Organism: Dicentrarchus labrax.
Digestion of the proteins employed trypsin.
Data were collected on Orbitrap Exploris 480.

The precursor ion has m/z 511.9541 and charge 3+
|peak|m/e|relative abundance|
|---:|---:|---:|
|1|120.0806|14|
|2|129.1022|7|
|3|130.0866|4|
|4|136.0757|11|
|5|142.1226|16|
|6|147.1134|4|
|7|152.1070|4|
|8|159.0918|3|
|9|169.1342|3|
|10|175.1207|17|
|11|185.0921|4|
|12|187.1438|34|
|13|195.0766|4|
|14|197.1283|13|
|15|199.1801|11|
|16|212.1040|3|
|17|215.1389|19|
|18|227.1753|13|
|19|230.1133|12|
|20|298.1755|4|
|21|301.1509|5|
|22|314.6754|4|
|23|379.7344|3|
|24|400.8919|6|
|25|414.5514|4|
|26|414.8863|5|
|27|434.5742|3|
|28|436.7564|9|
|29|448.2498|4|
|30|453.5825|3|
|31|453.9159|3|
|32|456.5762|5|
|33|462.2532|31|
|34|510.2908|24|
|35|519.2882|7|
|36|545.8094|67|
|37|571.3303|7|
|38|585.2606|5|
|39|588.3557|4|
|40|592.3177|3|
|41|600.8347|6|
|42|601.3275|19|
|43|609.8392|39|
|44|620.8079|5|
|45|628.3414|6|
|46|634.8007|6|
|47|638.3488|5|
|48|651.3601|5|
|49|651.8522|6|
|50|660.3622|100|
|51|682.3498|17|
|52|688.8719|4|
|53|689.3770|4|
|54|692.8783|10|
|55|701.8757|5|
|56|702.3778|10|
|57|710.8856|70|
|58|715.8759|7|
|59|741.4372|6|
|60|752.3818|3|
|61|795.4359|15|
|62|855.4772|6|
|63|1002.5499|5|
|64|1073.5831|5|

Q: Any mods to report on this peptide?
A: No, none to report.

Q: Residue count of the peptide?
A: 14 residues in total.

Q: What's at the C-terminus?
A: Arginine [R].

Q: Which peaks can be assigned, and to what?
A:
mz,ion
175.1207,y1+ +R
588.3557,y5+
379.7344,y7++ +GL
436.7564,y8++ +N
510.2908,y9++ +F
545.8094,y10++ +A
609.8392,y11++ +Q
660.3622,y12++ +T
710.8856,y13++ +T
215.1389,b2+ +IT
571.3303,y5-NH3+
741.4372,y7-NH3+
855.4772,y8-NH3+
1002.5499,y9-NH3+
1073.5831,y10-NH3+
600.8347,y11-H2O++
601.3275,y11-NH3++
651.3601,y12-H2O++
651.8522,y12-NH3++
701.8757,y13-H2O++
702.3778,y13-NH3++
197.1283,b2-H2O+
298.1755,b3-H2O+
187.1438,a2+
212.1040,internal-TQ-H2O
230.1133,internal-TQ
301.1509,internal-TQA
120.0806,imm. F

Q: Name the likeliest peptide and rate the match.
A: ITTQAFNGLSGLRR
Reliability: near certain, 99%
Could also be: n/a

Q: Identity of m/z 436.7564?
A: Ion: y8++. m/z: 436.7564. Corresponds to the last 8 residues (NGLSGLRR), charge 2+.

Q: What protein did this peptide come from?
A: Insulin-like growth factor binding protein, acid labile subunit (A0A8C4ISS9), residues 427 to 440.

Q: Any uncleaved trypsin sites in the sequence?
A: Missed cleavages: 1; C-terminal to R13.

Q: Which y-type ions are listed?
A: y1, y5, y7, y8, y9, y10, y11, y12 and y13.